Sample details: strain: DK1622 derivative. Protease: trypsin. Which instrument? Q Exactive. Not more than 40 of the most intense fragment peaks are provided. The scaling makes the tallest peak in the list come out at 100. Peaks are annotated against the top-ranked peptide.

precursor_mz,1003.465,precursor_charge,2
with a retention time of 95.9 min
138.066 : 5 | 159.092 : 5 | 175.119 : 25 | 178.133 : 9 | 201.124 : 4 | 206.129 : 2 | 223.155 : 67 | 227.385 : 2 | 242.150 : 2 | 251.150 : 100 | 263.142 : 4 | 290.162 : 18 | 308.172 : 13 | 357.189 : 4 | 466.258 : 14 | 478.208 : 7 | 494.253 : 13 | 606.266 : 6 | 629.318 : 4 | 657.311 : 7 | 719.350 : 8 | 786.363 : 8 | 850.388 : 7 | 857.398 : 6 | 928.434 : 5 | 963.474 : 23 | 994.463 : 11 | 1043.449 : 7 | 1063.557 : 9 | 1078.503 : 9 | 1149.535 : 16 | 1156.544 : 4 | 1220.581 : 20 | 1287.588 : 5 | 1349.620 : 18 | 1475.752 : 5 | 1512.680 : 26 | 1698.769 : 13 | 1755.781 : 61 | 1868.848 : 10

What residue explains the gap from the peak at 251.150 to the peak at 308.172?
The two peaks differ by 57.022; this matches glycine (G), residue mass 57.021.

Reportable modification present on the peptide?
Nope.

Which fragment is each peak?
175.119 (y1), 478.208 (y4), 606.266 (y5), 719.350 (y6), 850.388 (y7), 963.474 (y8), 1078.503 (y9), 1149.535 (y10), 1220.581 (y11), 1349.620 (y12), 1512.680 (y13), 1698.769 (y14), 1755.781 (y15), 1868.848 (y16), 251.150 (b2), 308.172 (b3), 494.253 (b4), 657.311 (b5), 786.363 (b6), 857.398 (b7), 928.434 (b8), 1043.449 (b9), 1156.544 (b10), 1287.588 (b11), 290.162 (b3-H2O), 223.155 (a2), 466.258 (a4), 629.318 (a5), 994.463 (prec-H2O(2+)), 242.150 (internal IQ), 159.092 (imm W)

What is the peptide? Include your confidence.
* HLGWYEAADLMIQGMDR (almost certain, 99%)

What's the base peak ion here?
m/z 251.150 represents b2, namely the first 2 residues (HL), charge 1+.

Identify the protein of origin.
Isocitrate dehydrogenase [NADP] (icd, Q1D6J3), residues 377 to 393.

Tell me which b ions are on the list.
b2, b3, b4, b5, b6, b7, b8, b9, b10 and b11.

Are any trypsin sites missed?
Zero missed sites.